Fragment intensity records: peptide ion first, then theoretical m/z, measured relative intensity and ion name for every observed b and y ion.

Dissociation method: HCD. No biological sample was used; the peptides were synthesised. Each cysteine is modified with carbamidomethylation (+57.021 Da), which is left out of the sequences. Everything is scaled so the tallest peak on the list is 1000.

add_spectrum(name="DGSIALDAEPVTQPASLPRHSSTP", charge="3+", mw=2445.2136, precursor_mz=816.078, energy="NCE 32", peaks=[(1149.601,1000,"y11"),(260.088,740,"b3"),(787.918,530,"y15++"),(781.395,400,"y7"),(444.209,340,"b5"),(575.304,190,"y11++"),(373.172,170,"b4"),(116.071,130,"y1"),(981.511,130,"y9"),(173.056,120,"b2"),(894.479,100,"y8"),(1052.548,100,"y10"),(1378.707,100,"y13"),(689.857,90,"y13++"),(1277.660,80,"y12"),(945.471,70,"y18++"),(391.201,60,"y7++"),(557.293,60,"b6"),(887.958,60,"y17++"),(1037.532,60,"y20++"),(1002.013,50,"y19++"),(217.118,40,"y2"),(684.342,40,"y6"),(739.392,40,"y14++"),(852.439,40,"y16++"),(528.241,30,"y5"),(743.357,30,"b8"),(872.400,30,"b9"),(672.320,20,"b7"),(1028.526,20,"b20++"),(639.333,10,"y12++"),(1477.776,10,"y14"),(1574.828,10,"y15")])

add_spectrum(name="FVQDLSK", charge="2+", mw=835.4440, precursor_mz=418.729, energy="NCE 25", peaks=[(590.314,1000,"y5"),(689.383,290,"y6"),(247.144,230,"b2"),(462.256,100,"y4"),(234.145,70,"y2"),(347.229,70,"y3"),(147.113,60,"y1"),(345.195,30,"y6++"),(295.661,20,"y5++"),(375.203,20,"b3"),(490.230,20,"b4")])

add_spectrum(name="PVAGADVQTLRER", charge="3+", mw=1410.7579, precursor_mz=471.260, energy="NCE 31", peaks=[(608.326,1000,"y11++"),(657.860,310,"y12++"),(572.807,210,"y10++"),(451.264,190,"y7++"),(197.128,100,"b2"),(175.119,50,"y1"),(268.166,20,"b3"),(508.778,20,"y8++"),(544.296,20,"y9++")])

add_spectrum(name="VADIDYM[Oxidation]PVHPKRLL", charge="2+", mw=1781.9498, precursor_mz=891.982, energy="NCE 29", peaks=[(626.435,1000,"y5"),(959.615,940,"y8"),(763.494,390,"y6"),(286.140,330,"b3"),(806.929,270,"y13++"),(749.416,240,"y12++"),(1157.530,210,"b10"),(692.874,180,"y11++"),(635.360,170,"y10++"),(842.448,160,"y14++"),(1384.741,130,"y11"),(514.251,120,"b5"),(480.311,110,"y8++"),(824.349,110,"b7"),(1106.650,110,"y9")])

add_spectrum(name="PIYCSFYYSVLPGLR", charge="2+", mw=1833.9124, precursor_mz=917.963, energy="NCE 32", peaks=[(211.144,1000,"b2"),(442.277,860,"y4"),(904.525,640,"y8"),(1624.783,610,"y13"),(1067.588,600,"y9"),(1301.689,580,"y11"),(1461.719,480,"y12"),(741.462,460,"y7"),(1214.657,390,"y10"),(175.119,370,"y1"),(374.207,340,"b3"),(555.361,240,"y5"),(534.238,120,"b4"),(654.430,80,"y6"),(869.437,70,"y14++"),(621.270,60,"b5")])

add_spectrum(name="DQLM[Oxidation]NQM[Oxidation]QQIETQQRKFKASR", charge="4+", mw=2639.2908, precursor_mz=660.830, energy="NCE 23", peaks=[(799.742,1000,"y19+++"),(762.048,750,"y18+++"),(244.093,562,"b2"),(713.036,500,"y17+++"),(632.335,250,"y15+++"),(689.881,250,"y11++"),(357.177,188,"b3"),(746.423,188,"y12++"),(504.212,125,"b4"),(675.022,125,"y16+++"),(810.452,125,"y13++")])